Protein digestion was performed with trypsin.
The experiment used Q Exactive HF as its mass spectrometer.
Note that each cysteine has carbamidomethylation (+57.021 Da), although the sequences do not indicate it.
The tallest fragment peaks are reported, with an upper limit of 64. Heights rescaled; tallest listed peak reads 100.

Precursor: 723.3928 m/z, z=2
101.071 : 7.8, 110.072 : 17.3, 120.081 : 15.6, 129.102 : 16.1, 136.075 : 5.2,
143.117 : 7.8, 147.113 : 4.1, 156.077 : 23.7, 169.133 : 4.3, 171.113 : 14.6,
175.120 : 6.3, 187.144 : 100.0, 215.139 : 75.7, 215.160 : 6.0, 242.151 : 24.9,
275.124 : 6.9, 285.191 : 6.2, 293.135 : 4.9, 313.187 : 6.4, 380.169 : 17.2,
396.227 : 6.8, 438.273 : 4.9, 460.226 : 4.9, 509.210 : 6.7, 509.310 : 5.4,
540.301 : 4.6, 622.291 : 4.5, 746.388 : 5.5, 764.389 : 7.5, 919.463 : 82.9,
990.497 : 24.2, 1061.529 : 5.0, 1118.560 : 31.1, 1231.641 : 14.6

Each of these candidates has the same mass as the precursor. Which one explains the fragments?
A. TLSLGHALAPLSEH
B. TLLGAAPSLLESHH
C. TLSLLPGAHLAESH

B (TLLGAAPSLLESHH). The b and y ions that match come to 3 for A, 11 for B and 3 for C.

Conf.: high, 99%
Fragment matches:
* 110.072 = immonium H
* 143.117 = internal LG-CO
* 156.077 = y1
* 171.113 = internal LG
* 187.144 = a2
* 215.139 = b2
* 242.151 = internal LGA
* 275.124 = y2-H2O
* 293.135 = y2
* 313.187 = internal LGAA
* 380.169 = y3
* 438.273 = b5-H2O
* 509.210 = y4
* 509.310 = b6-H2O
* 540.301 = internal PSLLE
* 622.291 = y5
* 919.463 = y8
* 990.497 = y9
* 1061.529 = y10
* 1118.560 = y11
* 1231.641 = y12